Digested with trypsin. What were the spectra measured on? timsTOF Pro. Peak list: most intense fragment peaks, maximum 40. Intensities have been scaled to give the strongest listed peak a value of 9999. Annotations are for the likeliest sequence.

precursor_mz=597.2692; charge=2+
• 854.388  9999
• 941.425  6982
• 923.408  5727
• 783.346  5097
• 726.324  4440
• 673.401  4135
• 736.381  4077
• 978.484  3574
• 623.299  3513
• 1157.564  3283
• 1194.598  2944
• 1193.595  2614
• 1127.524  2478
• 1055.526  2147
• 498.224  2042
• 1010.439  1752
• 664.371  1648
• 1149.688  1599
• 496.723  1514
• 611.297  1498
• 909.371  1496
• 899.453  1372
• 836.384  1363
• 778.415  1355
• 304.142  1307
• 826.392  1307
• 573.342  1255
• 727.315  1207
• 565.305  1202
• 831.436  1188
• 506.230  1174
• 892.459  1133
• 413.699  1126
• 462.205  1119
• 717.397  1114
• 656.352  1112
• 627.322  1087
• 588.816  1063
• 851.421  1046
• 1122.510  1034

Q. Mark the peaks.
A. 854.39: b8+, 923.41: b9-H2O+, 783.35: b7+, 726.32: b6+, 1010.44: b10-H2O+, 611.30: b5+, 826.39: a8+, 462.21: b9-H2O++

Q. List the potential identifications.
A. C[+57.0215]HLSIDGASSF
Confidence: 99%

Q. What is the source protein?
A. Uncharacterized protein (AM587_10004340, A0A0W8CW84), residues 2879 to 2889 (shared; other genes: 4).